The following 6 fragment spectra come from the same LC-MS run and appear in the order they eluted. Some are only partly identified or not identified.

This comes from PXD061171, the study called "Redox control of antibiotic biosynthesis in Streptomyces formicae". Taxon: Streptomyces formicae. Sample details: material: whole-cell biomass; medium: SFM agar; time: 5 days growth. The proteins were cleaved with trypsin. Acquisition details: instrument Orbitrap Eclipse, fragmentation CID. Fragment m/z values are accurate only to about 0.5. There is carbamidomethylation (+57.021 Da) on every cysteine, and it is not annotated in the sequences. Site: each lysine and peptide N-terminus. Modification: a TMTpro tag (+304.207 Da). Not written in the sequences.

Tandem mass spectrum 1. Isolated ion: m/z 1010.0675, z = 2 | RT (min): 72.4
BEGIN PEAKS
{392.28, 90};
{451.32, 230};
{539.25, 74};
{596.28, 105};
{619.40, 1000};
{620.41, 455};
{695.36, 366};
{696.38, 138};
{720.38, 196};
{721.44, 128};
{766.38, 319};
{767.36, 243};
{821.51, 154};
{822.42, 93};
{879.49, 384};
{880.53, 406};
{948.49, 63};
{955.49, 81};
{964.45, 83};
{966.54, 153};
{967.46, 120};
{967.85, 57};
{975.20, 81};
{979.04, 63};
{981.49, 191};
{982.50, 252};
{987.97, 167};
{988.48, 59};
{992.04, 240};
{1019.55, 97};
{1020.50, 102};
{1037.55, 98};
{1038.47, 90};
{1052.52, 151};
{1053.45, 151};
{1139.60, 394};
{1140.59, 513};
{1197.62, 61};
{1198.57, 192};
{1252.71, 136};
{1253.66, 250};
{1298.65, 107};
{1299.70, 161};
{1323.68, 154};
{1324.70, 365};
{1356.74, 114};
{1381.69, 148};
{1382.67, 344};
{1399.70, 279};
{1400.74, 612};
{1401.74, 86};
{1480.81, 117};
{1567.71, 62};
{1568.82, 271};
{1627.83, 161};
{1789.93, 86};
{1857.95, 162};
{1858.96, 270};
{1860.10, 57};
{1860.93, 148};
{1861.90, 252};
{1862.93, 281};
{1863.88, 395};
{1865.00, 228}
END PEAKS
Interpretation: SFGVALSACTTPAK with an M+1 precursor, near certain, 99%
Explained intensity: 45%; Source protein: phosphoenolpyruvate--glycerone phosphotransferase (KY5_0811, A0A291Q277); Species: Streptomyces formicae; Residues whose order the peaks leave open: P12-A13
Peak labels:
BEGIN PEAKS
{392.28, 90} = b1;
{451.32, 230} = y1;
{539.25, 74} = b2;
{596.28, 105} = b3;
{619.40, 1000} = y3;
{620.41, 455} = y3 isotope;
{695.36, 366} = b4;
{696.38, 138} = b4 isotope;
{720.38, 196} = y4;
{721.44, 128} = ?;
{766.38, 319} = b5;
{767.36, 243} = ?;
{821.51, 154} = y5;
{822.42, 93} = y5 isotope;
{879.49, 384} = b6;
{880.53, 406} = ?;
{948.49, 63} = b7-H2O;
{955.49, 81} = ?;
{964.45, 83} = y6-NH3;
{966.54, 153} = b7;
{967.46, 120} = b7 isotope;
{967.85, 57} = ?;
{975.20, 81} = ?;
{979.04, 63} = ?;
{981.49, 191} = y6;
{982.50, 252} = ?;
{987.97, 167} = ?;
{988.48, 59} = ?;
{992.04, 240} = ?;
{1019.55, 97} = b8-H2O;
{1020.50, 102} = ?;
{1037.55, 98} = b8;
{1038.47, 90} = ?;
{1052.52, 151} = y7;
{1053.45, 151} = ?;
{1139.60, 394} = y8;
{1140.59, 513} = ?;
{1197.62, 61} = b9;
{1198.57, 192} = ?;
{1252.71, 136} = y9;
{1253.66, 250} = ?;
{1298.65, 107} = b10;
{1299.70, 161} = ?;
{1323.68, 154} = y10;
{1324.70, 365} = ?;
{1356.74, 114} = ?;
{1381.69, 148} = b11-H2O;
{1382.67, 344} = ?;
{1399.70, 279} = b11;
{1400.74, 612} = ?;
{1401.74, 86} = ?;
{1480.81, 117} = ?;
{1567.71, 62} = b13;
{1568.82, 271} = ?;
{1627.83, 161} = ?;
{1789.93, 86} = ?;
{1857.95, 162} = ?;
{1858.96, 270} = ?;
{1860.10, 57} = ?;
{1860.93, 148} = ?;
{1861.90, 252} = ?;
{1862.93, 281} = ?;
{1863.88, 395} = ?;
{1865.00, 228} = ?
END PEAKS

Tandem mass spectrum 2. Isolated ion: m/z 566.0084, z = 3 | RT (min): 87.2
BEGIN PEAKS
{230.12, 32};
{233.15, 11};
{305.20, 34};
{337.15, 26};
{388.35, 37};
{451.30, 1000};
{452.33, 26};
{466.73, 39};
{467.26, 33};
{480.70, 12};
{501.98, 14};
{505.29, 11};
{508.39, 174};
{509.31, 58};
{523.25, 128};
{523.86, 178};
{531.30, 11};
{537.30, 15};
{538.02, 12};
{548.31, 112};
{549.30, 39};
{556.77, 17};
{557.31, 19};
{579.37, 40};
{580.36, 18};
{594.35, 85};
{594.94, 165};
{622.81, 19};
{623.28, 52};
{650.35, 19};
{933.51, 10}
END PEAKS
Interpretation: AWVEAALAAGK with an M+1 precursor, very likely, 85%
Explained intensity: 64%; Source protein: Oxidoreductase, N-terminal:Oxidoreductase, C-terminal (KY5_0713, A0A291Q1X2); Species: Streptomyces formicae; Residues whose order the peaks leave open: A1-A6
Peak labels:
BEGIN PEAKS
{230.12, 32} = ?;
{233.15, 11} = ?;
{305.20, 34} = ?;
{337.15, 26} = ?;
{388.35, 37} = ?;
{451.30, 1000} = y1;
{452.33, 26} = y1 isotope;
{466.73, 39} = b6 2+;
{467.26, 33} = ?;
{480.70, 12} = ?;
{501.98, 14} = ?;
{505.29, 11} = ?;
{508.39, 174} = y2;
{509.31, 58} = y2 isotope;
{523.25, 128} = b7 2+;
{523.86, 178} = ?;
{531.30, 11} = ?;
{537.30, 15} = ?;
{538.02, 12} = ?;
{548.31, 112} = ?;
{549.30, 39} = ?;
{556.77, 17} = ?;
{557.31, 19} = ?;
{579.37, 40} = y3;
{580.36, 18} = y3 isotope;
{594.35, 85} = b9 2+;
{594.94, 165} = ?;
{622.81, 19} = ?;
{623.28, 52} = ?;
{650.35, 19} = ?;
{933.51, 10} = ?
END PEAKS

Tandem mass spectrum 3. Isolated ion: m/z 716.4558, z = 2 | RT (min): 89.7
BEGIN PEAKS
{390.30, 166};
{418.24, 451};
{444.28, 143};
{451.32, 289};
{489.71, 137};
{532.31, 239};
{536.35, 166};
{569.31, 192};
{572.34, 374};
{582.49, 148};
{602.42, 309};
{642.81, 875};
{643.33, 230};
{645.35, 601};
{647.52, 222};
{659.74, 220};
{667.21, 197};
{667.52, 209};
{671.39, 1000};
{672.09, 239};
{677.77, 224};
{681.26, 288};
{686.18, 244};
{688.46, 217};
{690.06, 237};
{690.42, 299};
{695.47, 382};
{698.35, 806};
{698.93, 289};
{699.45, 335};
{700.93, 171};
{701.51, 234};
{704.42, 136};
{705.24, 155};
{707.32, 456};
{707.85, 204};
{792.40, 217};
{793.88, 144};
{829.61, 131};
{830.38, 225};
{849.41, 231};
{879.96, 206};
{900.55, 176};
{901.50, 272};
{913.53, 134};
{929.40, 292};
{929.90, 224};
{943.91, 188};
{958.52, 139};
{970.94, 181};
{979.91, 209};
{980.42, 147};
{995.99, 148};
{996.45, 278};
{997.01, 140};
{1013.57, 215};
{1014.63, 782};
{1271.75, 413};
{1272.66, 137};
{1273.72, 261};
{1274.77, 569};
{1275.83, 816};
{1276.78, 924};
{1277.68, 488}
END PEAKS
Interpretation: ILANLGAVSLR with an M+1 precursor, long shot, 30%
Peak labels:
BEGIN PEAKS
{390.30, 166} = a1;
{418.24, 451} = b1;
{444.28, 143} = ?;
{451.32, 289} = ?;
{489.71, 137} = ?;
{532.31, 239} = ?;
{536.35, 166} = ?;
{569.31, 192} = ?;
{572.34, 374} = ?;
{582.49, 148} = ?;
{602.42, 309} = y6 or b3;
{642.81, 875} = ?;
{643.33, 230} = ?;
{645.35, 601} = ?;
{647.52, 222} = ?;
{659.74, 220} = ?;
{667.21, 197} = ?;
{667.52, 209} = ?;
{671.39, 1000} = ?;
{672.09, 239} = ?;
{677.77, 224} = ?;
{681.26, 288} = ?;
{686.18, 244} = ?;
{688.46, 217} = a4;
{690.06, 237} = ?;
{690.42, 299} = ?;
{695.47, 382} = ?;
{698.35, 806} = b4-H2O or y7-NH3;
{698.93, 289} = ?;
{699.45, 335} = ?;
{700.93, 171} = ?;
{701.51, 234} = ?;
{704.42, 136} = ?;
{705.24, 155} = ?;
{707.32, 456} = parent-H2O 2+;
{707.85, 204} = ?;
{792.40, 217} = ?;
{793.88, 144} = ?;
{829.61, 131} = b5 or y8;
{830.38, 225} = ?;
{849.41, 231} = ?;
{879.96, 206} = ?;
{900.55, 176} = y9;
{901.50, 272} = ?;
{913.53, 134} = ?;
{929.40, 292} = ?;
{929.90, 224} = ?;
{943.91, 188} = ?;
{958.52, 139} = ?;
{970.94, 181} = ?;
{979.91, 209} = ?;
{980.42, 147} = ?;
{995.99, 148} = ?;
{996.45, 278} = ?;
{997.01, 140} = ?;
{1013.57, 215} = y10;
{1014.63, 782} = ?;
{1271.75, 413} = ?;
{1272.66, 137} = ?;
{1273.72, 261} = ?;
{1274.77, 569} = ?;
{1275.83, 816} = ?;
{1276.78, 924} = ?;
{1277.68, 488} = ?
END PEAKS

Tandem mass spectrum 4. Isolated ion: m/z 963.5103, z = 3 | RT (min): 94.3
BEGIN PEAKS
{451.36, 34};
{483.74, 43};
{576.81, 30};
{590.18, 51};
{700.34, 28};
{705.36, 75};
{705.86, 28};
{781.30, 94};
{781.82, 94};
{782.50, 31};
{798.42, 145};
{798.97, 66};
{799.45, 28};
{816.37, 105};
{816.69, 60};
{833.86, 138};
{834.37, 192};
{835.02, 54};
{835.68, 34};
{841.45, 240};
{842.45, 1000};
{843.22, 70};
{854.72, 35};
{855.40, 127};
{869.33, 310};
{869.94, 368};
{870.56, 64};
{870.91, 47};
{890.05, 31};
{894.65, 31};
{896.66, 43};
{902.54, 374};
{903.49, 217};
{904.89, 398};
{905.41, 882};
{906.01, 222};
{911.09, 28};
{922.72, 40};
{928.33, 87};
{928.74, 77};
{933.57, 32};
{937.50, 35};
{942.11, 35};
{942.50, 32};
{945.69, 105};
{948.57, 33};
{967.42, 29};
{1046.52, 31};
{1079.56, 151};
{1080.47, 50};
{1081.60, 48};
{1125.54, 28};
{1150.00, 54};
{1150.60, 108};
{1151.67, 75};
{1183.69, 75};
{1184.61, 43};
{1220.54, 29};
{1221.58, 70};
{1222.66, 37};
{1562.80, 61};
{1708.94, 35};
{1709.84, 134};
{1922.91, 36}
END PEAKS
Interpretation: GLDPVEHVEEWAAALPAAM[Oxidation]EK with an M+1 precursor, near certain, 98%
Explained intensity: 47%; Source protein: Protein translocase subunit SecA (secA, A0A291Q9L4); Species: Streptomyces formicae; Residues whose order the peaks leave open: L2-D3, P4-E10, W11-A12, P16-A17, A18-E20
Peak labels:
BEGIN PEAKS
{451.36, 34} = y1;
{483.74, 43} = y6 2+;
{576.81, 30} = ?;
{590.18, 51} = b3;
{700.34, 28} = ?;
{705.36, 75} = b10 2+;
{705.86, 28} = ?;
{781.30, 94} = y4-NH3;
{781.82, 94} = ?;
{782.50, 31} = ?;
{798.42, 145} = y4;
{798.97, 66} = ?;
{799.45, 28} = ?;
{816.37, 105} = ?;
{816.69, 60} = ?;
{833.86, 138} = ?;
{834.37, 192} = b12 2+;
{835.02, 54} = ?;
{835.68, 34} = ?;
{841.45, 240} = ?;
{842.45, 1000} = y20 3+;
{843.22, 70} = ?;
{854.72, 35} = ?;
{855.40, 127} = ?;
{869.33, 310} = ?;
{869.94, 368} = b13 2+;
{870.56, 64} = ?;
{870.91, 47} = ?;
{890.05, 31} = ?;
{894.65, 31} = ?;
{896.66, 43} = ?;
{902.54, 374} = ?;
{903.49, 217} = ?;
{904.89, 398} = ?;
{905.41, 882} = b14 2+;
{906.01, 222} = ?;
{911.09, 28} = ?;
{922.72, 40} = ?;
{928.33, 87} = ?;
{928.74, 77} = ?;
{933.57, 32} = ?;
{937.50, 35} = ?;
{942.11, 35} = ?;
{942.50, 32} = ?;
{945.69, 105} = ?;
{948.57, 33} = y6-H2O;
{967.42, 29} = ?;
{1046.52, 31} = ?;
{1079.56, 151} = y7;
{1080.47, 50} = y7 isotope;
{1081.60, 48} = ?;
{1125.54, 28} = ?;
{1150.00, 54} = ?;
{1150.60, 108} = y8;
{1151.67, 75} = ?;
{1183.69, 75} = ?;
{1184.61, 43} = ?;
{1220.54, 29} = ?;
{1221.58, 70} = y9;
{1222.66, 37} = y9 isotope;
{1562.80, 61} = ?;
{1708.94, 35} = ?;
{1709.84, 134} = a13;
{1922.91, 36} = ?
END PEAKS

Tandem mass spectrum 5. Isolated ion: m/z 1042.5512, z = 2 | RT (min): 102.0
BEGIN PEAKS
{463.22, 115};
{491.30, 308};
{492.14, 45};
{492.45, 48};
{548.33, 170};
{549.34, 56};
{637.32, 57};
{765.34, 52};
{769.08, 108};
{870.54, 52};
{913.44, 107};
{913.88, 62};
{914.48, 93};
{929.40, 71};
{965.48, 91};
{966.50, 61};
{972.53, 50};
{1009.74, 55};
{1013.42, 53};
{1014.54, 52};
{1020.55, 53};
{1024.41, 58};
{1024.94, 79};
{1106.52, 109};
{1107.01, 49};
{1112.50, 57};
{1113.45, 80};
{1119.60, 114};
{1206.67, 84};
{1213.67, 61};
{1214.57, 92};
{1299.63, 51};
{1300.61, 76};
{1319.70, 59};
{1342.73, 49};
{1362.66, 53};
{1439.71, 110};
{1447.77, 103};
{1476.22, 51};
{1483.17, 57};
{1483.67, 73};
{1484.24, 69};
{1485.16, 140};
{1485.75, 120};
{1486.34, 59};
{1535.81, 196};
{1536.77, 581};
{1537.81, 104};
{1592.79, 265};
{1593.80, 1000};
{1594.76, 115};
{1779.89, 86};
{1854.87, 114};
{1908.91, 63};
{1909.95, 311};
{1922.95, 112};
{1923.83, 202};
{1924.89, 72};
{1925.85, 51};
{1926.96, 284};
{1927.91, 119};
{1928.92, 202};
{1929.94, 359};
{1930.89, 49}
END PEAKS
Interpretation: WGPPQ[Deamidated]TFSLQSLFDR, very likely, 85%; else WGPPQTFSLQSLFDR with an M+1 precursor, long shot, 5%
Deamidation and a 13C precursor both add about 1 Da.
Error: +8.6 ppm; Explained intensity: 49%; Source protein: Uncharacterized protein (KY5_0409c, A0A291Q1P1); Species: Streptomyces formicae; Residues whose order the peaks leave open: S11-D14
Peak labels under the best match:
BEGIN PEAKS
{463.22, 115} = a1;
{491.30, 308} = b1;
{492.14, 45} = b1 isotope;
{492.45, 48} = ?;
{548.33, 170} = b2;
{549.34, 56} = b2 isotope;
{637.32, 57} = y5;
{765.34, 52} = y6;
{769.08, 108} = y13 2+;
{870.54, 52} = ?;
{913.44, 107} = ?;
{913.88, 62} = ?;
{914.48, 93} = ?;
{929.40, 71} = ?;
{965.48, 91} = y8;
{966.50, 61} = y8 isotope;
{972.53, 50} = b6;
{1009.74, 55} = ?;
{1013.42, 53} = ?;
{1014.54, 52} = ?;
{1020.55, 53} = ?;
{1024.41, 58} = ?;
{1024.94, 79} = ?;
{1106.52, 109} = ?;
{1107.01, 49} = ?;
{1112.50, 57} = y9;
{1113.45, 80} = ?;
{1119.60, 114} = b7;
{1206.67, 84} = b8;
{1213.67, 61} = y10;
{1214.57, 92} = ?;
{1299.63, 51} = ?;
{1300.61, 76} = ?;
{1319.70, 59} = b9;
{1342.73, 49} = y11;
{1362.66, 53} = ?;
{1439.71, 110} = y12;
{1447.77, 103} = b10;
{1476.22, 51} = ?;
{1483.17, 57} = ?;
{1483.67, 73} = ?;
{1484.24, 69} = ?;
{1485.16, 140} = ?;
{1485.75, 120} = ?;
{1486.34, 59} = ?;
{1535.81, 196} = ?;
{1536.77, 581} = y13;
{1537.81, 104} = y13 isotope;
{1592.79, 265} = ?;
{1593.80, 1000} = y14;
{1594.76, 115} = y14 isotope;
{1779.89, 86} = ?;
{1854.87, 114} = ?;
{1908.91, 63} = ?;
{1909.95, 311} = b14;
{1922.95, 112} = ?;
{1923.83, 202} = ?;
{1924.89, 72} = ?;
{1925.85, 51} = ?;
{1926.96, 284} = ?;
{1927.91, 119} = ?;
{1928.92, 202} = ?;
{1929.94, 359} = ?;
{1930.89, 49} = ?
END PEAKS

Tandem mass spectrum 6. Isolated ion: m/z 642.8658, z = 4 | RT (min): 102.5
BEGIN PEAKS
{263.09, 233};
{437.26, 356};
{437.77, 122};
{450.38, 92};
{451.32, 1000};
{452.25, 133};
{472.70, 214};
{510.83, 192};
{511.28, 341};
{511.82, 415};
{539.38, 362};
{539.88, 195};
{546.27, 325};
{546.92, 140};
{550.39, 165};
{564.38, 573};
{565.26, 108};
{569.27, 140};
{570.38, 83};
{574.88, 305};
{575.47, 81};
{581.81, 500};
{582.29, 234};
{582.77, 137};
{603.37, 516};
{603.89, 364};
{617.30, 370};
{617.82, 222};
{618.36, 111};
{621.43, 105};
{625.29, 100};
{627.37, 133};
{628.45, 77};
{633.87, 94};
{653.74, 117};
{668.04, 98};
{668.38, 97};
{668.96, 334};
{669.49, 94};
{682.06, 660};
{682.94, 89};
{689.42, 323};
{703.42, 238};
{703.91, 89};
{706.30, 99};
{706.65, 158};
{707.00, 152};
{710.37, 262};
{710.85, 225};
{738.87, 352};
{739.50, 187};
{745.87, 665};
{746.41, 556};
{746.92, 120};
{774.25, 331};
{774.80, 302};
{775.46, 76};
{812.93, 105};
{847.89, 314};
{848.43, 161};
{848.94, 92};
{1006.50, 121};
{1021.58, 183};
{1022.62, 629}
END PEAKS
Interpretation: DPADVAAFAAEGAGFPVILK with an M+1 precursor, near certain, 99%
Explained intensity: 42%; Source protein: N5-carboxyaminoimidazole ribonucleotide synthase (purK, A0A291Q8W7); Species: Streptomyces formicae; Residues whose order the peaks leave open: D1-A7, F15-I18
Peak labels:
BEGIN PEAKS
{263.09, 233} = ?;
{437.26, 356} = y5 2+ or b6 2+;
{437.77, 122} = ?;
{450.38, 92} = ?;
{451.32, 1000} = y1;
{452.25, 133} = y1 isotope;
{472.70, 214} = ?;
{510.83, 192} = ?;
{511.28, 341} = ?;
{511.82, 415} = ?;
{539.38, 362} = y7 2+;
{539.88, 195} = ?;
{546.27, 325} = ?;
{546.92, 140} = ?;
{550.39, 165} = ?;
{564.38, 573} = y2;
{565.26, 108} = y2 isotope;
{569.27, 140} = ?;
{570.38, 83} = ?;
{574.88, 305} = y8 2+;
{575.47, 81} = ?;
{581.81, 500} = ?;
{582.29, 234} = ?;
{582.77, 137} = ?;
{603.37, 516} = y9 2+;
{603.89, 364} = ?;
{617.30, 370} = b10 2+;
{617.82, 222} = ?;
{618.36, 111} = ?;
{621.43, 105} = ?;
{625.29, 100} = ?;
{627.37, 133} = ?;
{628.45, 77} = ?;
{633.87, 94} = ?;
{653.74, 117} = ?;
{668.04, 98} = y10 2+;
{668.38, 97} = ?;
{668.96, 334} = ?;
{669.49, 94} = ?;
{682.06, 660} = b11 2+;
{682.94, 89} = ?;
{689.42, 323} = ?;
{703.42, 238} = ?;
{703.91, 89} = y11 2+;
{706.30, 99} = ?;
{706.65, 158} = ?;
{707.00, 152} = ?;
{710.37, 262} = b12 2+;
{710.85, 225} = ?;
{738.87, 352} = y12 2+;
{739.50, 187} = ?;
{745.87, 665} = b13 2+;
{746.41, 556} = ?;
{746.92, 120} = ?;
{774.25, 331} = b14 2+;
{774.80, 302} = ?;
{775.46, 76} = ?;
{812.93, 105} = y13 2+;
{847.89, 314} = b15 2+ or y14 2+;
{848.43, 161} = ?;
{848.94, 92} = ?;
{1006.50, 121} = ?;
{1021.58, 183} = ?;
{1022.62, 629} = ?
END PEAKS